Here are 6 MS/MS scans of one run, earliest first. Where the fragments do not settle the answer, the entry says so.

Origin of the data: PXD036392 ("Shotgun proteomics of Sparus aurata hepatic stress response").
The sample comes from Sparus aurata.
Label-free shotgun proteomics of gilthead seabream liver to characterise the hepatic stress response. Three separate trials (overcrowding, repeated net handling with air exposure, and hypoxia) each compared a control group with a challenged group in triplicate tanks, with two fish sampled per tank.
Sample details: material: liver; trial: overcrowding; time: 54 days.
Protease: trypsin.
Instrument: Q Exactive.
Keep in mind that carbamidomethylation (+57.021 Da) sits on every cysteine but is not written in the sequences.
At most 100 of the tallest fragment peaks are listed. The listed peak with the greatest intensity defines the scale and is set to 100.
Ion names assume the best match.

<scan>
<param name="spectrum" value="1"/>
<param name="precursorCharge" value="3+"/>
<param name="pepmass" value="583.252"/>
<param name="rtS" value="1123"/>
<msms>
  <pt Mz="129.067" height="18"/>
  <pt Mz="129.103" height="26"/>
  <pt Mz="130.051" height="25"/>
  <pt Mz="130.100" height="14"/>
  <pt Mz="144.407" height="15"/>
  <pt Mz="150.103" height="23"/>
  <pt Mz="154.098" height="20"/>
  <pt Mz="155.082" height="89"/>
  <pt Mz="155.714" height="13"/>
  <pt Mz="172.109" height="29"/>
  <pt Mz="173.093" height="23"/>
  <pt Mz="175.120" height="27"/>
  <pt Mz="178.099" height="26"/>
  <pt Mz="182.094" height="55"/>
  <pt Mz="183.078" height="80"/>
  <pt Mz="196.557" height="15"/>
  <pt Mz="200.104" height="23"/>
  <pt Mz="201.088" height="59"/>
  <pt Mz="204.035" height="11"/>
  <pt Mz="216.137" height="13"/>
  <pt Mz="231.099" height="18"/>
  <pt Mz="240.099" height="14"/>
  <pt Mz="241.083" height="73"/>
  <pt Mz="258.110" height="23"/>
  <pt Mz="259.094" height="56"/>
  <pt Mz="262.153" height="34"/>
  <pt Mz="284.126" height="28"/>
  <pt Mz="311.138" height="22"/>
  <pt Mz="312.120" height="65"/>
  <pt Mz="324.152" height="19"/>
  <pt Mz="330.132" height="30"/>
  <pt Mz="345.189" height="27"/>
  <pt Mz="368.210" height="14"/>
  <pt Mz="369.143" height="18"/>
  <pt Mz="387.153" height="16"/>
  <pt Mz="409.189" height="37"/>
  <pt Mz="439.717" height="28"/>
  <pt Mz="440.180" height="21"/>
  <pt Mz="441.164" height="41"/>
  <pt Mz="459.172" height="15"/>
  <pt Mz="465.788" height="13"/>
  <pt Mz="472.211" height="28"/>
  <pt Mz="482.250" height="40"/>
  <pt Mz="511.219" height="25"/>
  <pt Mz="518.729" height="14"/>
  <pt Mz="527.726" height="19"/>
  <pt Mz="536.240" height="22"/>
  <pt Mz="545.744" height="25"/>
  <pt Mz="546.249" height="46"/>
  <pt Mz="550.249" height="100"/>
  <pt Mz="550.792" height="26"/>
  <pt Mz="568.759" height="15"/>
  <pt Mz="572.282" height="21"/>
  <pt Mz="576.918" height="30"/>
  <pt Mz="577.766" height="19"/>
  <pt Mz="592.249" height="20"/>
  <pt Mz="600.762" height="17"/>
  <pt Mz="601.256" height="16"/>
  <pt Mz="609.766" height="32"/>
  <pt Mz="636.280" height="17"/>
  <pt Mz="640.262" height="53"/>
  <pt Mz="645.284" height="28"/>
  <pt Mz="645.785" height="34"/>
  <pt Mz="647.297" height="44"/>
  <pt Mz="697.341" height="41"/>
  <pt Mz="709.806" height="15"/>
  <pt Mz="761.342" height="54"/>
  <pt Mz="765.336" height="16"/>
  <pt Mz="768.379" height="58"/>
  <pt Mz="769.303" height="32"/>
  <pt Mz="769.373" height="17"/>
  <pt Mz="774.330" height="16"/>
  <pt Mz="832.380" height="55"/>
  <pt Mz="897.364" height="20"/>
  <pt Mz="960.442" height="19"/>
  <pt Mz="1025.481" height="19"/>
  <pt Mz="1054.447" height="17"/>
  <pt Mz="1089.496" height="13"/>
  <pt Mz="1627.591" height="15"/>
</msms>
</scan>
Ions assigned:
| m/z | ion |
|---|---|
| 175.120 | y1 +R |
| 262.153 | y2 +S |
| 409.189 | y3 +M[Oxidation] |
| 546.249 | y4 +H |
| 647.297 | y5 +T |
| 324.152 | y5^2 |
| 761.342 | y6 +N |
| 832.380 | y7 +A |
| 960.442 | y8 +Q |
| 609.766 | y10^2 +EE |
| 645.284 | y11^2 +A |
| 709.806 | y12^2 +E |
| 774.330 | y13^2 +E |
| 200.104 | b2 +QA |
| 345.189 | y3-64 |
| 482.250 | y4-64 |
| 697.341 | y6-64 |
| 768.379 | y7-64 |
| 472.211 | y8-17^2 |
| 1025.481 | y9-64 |
| 536.240 | y9-18^2 |
| 577.766 | y10-64^2 |
| 600.762 | y10-18^2 |
| 601.256 | y10-17^2 |
| 636.280 | y11-18^2 |
| 182.094 | b2-18 |
| 183.078 | b2-17 |
| 311.138 | b3-18 |
| 312.120 | b3-17 |
| 440.180 | b4-18 |
| 441.164 | b4-17 |
| 511.219 | b5-18 |
| 640.262 | b6-18 |
| 769.303 | b7-18 |
| 897.364 | b8-18 |
| 172.109 | a2 |
| 576.918 | parent-18^3 |
| 173.093 | internal-AE-28 |
| 201.088 | internal-AE |
| 231.099 | internal-EE-28 |
| 240.099 | internal-EQ-18 |
| 241.083 | internal-EE-18 |
| 258.110 | internal-EQ |
| 259.094 | internal-EE |
| 330.132 | internal-AEE |
| 369.143 | internal-EEQ-18 |
| 387.153 | internal-EEQ |
| 459.172 | internal-EEAE |
| 645.785 | y11^2 13C |
Sequences that fit: {"QAEEAEEQANTHM[Oxidation]SR via the M+1 peak": "99%"}
Matched intensity: 69%
Measured neutral mass: 1746.734 Da (M+1 peak)

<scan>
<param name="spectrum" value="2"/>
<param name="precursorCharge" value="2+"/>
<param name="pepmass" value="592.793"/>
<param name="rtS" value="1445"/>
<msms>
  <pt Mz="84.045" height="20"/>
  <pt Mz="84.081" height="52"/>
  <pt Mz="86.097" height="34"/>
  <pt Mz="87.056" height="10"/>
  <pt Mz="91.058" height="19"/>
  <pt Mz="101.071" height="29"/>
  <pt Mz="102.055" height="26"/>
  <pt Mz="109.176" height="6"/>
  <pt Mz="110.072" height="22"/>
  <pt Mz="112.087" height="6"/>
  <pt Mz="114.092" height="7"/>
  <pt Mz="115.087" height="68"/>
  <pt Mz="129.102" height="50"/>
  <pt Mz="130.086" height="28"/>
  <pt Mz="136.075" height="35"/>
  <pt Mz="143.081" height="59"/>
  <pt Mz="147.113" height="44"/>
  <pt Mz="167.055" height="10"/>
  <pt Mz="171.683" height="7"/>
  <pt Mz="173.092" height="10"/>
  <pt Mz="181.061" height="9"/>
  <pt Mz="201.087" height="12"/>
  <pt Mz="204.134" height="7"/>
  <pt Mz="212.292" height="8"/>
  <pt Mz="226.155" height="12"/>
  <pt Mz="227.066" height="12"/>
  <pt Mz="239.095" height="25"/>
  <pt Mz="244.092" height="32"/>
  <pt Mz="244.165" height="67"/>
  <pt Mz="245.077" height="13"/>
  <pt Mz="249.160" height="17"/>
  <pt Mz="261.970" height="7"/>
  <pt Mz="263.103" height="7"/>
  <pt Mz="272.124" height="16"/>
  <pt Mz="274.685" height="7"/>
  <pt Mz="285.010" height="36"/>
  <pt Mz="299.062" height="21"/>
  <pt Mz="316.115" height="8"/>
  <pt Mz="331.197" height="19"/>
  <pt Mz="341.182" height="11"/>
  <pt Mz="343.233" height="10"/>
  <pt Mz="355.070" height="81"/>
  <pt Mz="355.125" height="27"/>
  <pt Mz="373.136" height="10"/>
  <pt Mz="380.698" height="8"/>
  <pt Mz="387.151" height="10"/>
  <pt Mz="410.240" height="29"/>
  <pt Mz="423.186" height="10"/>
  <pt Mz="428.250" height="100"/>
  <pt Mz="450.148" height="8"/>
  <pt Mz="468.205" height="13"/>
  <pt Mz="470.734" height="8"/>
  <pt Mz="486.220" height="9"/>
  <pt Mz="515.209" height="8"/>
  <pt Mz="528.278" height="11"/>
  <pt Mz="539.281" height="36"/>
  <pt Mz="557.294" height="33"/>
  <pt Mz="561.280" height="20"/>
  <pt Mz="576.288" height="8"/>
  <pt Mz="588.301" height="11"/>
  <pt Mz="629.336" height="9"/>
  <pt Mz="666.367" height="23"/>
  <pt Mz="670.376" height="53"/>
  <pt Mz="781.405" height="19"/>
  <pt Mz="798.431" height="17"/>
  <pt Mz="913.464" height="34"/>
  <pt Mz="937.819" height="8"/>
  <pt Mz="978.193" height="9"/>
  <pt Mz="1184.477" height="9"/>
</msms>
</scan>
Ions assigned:
| m/z | ion |
|---|---|
| 147.113 | y1 +K |
| 244.165 | y2 +P |
| 331.197 | y3 +S |
| 428.250 | y4 +P |
| 557.294 | y5 +E |
| 670.376 | y6 +I |
| 798.431 | y7 +Q |
| 913.464 | y8 +D |
| 143.081 | b2 +AA |
| 272.124 | b3 +E |
| 387.151 | b4 +D |
| 515.209 | b5 +Q |
| 129.102 | y1-18 |
| 130.086 | y1-17 |
| 226.155 | y2-18 |
| 410.240 | y4-18 |
| 539.281 | y5-18 |
| 781.405 | y7-17 |
| 115.087 | a2 |
| 173.092 | internal-AE-28 |
| 201.087 | internal-AE |
| 227.066 | internal-ED-18 |
| 244.092 | internal-DQ |
| 245.077 | internal-ED |
| 316.115 | internal-AED |
| 355.125 | internal-EDQ-18 |
| 373.136 | internal-EDQ |
| 486.220 | internal-EDQI |
| 84.045 | imm E-18 |
| 84.081 | imm K-17 |
| 86.097 | imm L/I |
| 101.071 | imm Q |
| 102.055 | imm E |
Sequences that fit: {"AAEDQIEPSPK": "99%"}
Matched intensity: 66%
Measured neutral mass: 1183.571 Da

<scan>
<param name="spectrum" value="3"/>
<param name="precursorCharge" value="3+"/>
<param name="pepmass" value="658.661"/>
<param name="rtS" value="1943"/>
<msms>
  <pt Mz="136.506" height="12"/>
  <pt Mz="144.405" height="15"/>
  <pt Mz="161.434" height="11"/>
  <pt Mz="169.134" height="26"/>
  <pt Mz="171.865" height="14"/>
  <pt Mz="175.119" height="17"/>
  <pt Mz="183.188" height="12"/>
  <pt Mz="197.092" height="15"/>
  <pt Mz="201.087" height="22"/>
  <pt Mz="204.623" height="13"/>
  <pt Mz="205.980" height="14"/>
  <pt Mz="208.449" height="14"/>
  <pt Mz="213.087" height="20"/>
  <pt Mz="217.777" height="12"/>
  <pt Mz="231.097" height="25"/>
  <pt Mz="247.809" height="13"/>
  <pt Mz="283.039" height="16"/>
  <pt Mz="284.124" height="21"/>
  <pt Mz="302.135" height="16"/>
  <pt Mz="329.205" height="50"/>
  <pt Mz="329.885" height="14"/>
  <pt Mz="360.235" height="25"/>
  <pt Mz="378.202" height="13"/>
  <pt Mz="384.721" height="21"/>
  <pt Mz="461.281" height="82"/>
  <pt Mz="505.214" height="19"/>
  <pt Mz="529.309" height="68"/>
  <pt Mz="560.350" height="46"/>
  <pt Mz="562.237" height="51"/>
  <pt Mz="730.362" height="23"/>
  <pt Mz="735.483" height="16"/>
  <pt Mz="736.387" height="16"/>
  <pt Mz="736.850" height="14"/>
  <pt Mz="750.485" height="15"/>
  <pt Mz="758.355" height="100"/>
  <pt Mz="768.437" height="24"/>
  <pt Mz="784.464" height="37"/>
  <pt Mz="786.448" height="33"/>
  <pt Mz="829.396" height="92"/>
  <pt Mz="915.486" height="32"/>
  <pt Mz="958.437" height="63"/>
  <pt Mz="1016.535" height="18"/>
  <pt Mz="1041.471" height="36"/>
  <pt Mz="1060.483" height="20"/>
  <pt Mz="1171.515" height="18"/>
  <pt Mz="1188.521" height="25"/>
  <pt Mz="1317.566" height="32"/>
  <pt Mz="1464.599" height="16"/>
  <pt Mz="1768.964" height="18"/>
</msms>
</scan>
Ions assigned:
| m/z | ion |
|---|---|
| 360.235 | y3 +GRK |
| 461.281 | y4 +T |
| 560.350 | y5 +V |
| 329.205 | y6^2 +P |
| 786.448 | y7 +E |
| 915.486 | y8 +E |
| 1016.535 | y9 +T |
| 197.092 | b2 +VN[Ammonia-loss] |
| 505.214 | b5 +GNH |
| 562.237 | b6 +G |
| 758.355 | b8 +PV |
| 829.396 | b9 +A |
| 958.437 | b10 +E |
| 1188.521 | b12 +TE |
| 1317.566 | b13 +E |
| 768.437 | y7-18 |
| 384.721 | y7-18^2 |
| 1041.471 | b11-18 |
| 730.362 | a8 |
| 201.087 | internal-AE |
| 213.087 | internal-ET-18 |
| 231.097 | internal-ET |
| 284.124 | internal-AET-18 |
| 302.135 | internal-AET |
Sequences that fit: {"VN[Ammonia-loss]GNHGPVAETEEPVTGRK": "55%", "VNGN[Ammonia-loss]HGPVAETEEPVTGRK": "20%", "none of these": "25%"}
The doubt is over which residue is modified.
Measured neutral mass: 1972.961 Da

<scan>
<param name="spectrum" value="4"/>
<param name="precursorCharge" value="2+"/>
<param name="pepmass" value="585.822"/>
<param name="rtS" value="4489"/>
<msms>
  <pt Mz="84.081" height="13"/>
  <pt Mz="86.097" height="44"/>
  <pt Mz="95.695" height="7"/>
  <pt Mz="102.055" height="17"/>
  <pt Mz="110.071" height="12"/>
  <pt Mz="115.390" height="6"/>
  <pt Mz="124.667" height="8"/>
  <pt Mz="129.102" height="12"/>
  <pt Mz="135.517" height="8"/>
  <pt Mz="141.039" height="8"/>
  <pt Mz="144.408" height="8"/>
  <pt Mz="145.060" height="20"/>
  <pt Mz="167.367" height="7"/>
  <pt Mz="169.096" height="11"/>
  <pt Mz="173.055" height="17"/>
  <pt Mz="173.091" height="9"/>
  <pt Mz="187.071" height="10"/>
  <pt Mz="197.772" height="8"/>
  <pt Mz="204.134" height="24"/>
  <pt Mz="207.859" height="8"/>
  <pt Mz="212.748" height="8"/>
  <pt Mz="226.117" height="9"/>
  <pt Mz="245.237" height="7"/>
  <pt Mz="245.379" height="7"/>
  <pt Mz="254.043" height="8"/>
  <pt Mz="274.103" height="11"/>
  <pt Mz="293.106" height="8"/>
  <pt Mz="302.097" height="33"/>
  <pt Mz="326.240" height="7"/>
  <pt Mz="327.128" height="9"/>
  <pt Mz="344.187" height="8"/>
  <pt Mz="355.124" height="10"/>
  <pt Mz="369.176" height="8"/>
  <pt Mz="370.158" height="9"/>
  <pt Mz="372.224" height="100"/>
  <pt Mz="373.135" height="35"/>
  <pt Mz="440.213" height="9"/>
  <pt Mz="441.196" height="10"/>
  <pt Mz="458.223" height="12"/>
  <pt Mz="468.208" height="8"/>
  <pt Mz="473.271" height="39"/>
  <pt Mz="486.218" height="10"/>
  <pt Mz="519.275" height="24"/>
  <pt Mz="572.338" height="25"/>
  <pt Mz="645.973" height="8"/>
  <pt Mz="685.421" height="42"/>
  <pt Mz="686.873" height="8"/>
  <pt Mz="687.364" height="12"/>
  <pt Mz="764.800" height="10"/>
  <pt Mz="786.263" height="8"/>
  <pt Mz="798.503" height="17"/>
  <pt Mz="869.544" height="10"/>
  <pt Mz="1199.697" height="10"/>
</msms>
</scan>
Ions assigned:
| m/z | ion |
|---|---|
| 204.134 | y2 +GK |
| 372.224 | y4 +PA |
| 473.271 | y5 +T |
| 572.338 | y6 +V |
| 685.421 | y7 +L |
| 798.503 | y8 +L |
| 869.544 | y9 +A |
| 173.055 | b2 +N[Deamidated]G |
| 302.097 | b3 +E |
| 373.135 | b4 +A |
| 486.218 | b5 +L |
| 129.102 | y1-18 |
| 355.124 | b4-18 |
| 468.208 | b5-18 |
| 145.060 | a2 |
| 274.103 | a3 |
| 458.223 | a5 |
| 169.096 | internal-PA |
| 187.071 | internal-GE |
| 226.117 | internal-PAG |
| 84.081 | imm K-17 |
| 86.097 | imm L/I |
| 102.055 | imm E |
Sequences that fit: {"N[Deamidated]GEALLVTPAGK": "98%"}
Matched intensity: 67%
Measured neutral mass: 1169.629 Da

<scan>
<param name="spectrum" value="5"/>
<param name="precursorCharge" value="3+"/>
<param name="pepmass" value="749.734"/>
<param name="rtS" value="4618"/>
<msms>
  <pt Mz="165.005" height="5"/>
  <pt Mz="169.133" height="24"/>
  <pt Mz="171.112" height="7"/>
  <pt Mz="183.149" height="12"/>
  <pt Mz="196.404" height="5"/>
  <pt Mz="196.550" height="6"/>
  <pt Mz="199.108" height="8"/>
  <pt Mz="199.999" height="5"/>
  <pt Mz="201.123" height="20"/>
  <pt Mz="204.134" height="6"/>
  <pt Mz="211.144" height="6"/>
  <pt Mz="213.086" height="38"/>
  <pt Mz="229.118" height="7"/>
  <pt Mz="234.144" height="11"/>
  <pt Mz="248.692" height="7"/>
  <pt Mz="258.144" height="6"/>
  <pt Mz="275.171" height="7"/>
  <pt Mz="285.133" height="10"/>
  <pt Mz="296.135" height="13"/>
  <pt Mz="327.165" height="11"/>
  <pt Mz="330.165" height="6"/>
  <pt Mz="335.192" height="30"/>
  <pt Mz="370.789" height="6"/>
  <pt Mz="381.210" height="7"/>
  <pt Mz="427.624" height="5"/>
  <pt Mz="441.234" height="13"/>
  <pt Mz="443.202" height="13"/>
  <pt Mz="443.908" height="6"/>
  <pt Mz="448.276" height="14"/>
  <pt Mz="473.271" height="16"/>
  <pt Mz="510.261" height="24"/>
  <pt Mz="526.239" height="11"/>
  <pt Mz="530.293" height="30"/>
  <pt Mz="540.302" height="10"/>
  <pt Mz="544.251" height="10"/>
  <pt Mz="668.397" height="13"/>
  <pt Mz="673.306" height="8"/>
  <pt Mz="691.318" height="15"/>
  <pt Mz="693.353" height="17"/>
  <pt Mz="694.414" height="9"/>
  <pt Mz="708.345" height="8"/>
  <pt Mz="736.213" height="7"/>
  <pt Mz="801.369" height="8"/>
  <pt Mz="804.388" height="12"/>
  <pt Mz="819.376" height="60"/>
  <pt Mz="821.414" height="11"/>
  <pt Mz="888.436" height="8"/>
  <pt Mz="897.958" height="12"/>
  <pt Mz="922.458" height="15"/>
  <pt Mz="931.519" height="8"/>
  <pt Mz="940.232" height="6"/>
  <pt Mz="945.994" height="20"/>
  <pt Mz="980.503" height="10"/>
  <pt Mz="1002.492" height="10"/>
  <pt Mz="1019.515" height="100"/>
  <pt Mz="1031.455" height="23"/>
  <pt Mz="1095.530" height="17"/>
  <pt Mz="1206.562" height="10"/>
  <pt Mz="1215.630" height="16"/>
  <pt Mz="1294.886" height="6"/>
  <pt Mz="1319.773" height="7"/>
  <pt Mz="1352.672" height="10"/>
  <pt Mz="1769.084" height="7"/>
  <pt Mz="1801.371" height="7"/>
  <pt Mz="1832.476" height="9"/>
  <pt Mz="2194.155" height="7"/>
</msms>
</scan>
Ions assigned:
| m/z | ion |
|---|---|
| 234.144 | y2 +SK |
| 335.192 | y3 +T |
| 448.276 | y4 +I |
| 694.414 | y6 +FV |
| 980.503 | y9 +GND |
| 1095.530 | y10 +N[Deamidated] |
| 945.994 | y17^2 |
| 229.118 | b2 +DI |
| 668.397 | b6 |
| 1206.562 | y11-17 |
| 275.171 | b5-18^2 |
| 201.123 | a2 |
Sequences that fit: {"DIKPITEVKQN[Deamidated]GNDFVITSK": "85%", "none of these": "15%"}
Matched intensity: 19%
Measured neutral mass: 2246.180 Da

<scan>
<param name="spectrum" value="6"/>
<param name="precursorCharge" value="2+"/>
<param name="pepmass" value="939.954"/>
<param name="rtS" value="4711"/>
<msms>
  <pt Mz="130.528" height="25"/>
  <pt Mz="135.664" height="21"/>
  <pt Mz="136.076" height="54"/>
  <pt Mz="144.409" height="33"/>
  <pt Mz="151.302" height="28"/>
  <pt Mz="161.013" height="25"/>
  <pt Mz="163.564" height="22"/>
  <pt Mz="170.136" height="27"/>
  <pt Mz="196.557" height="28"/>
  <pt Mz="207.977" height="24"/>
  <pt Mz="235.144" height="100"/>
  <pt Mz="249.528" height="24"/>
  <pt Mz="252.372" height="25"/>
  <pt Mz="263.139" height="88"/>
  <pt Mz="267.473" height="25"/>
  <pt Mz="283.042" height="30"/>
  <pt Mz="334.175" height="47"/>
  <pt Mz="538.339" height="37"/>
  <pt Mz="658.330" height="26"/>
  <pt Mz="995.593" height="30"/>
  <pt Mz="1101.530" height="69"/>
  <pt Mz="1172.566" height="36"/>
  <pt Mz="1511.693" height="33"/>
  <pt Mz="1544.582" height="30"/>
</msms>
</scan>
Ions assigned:
| m/z | ion |
|---|---|
| 658.330 | y6 |
| 1101.530 | y11 |
| 1172.566 | y12 +A |
| 263.139 | b2 +YV |
| 334.175 | b3 +A |
| 235.144 | a2 |
| 136.076 | imm Y |
Sequences that fit: {"YVAAGSSAAGGESLFVANHA": "90%"}
Matched intensity: 47%
Measured neutral mass: 1877.893 Da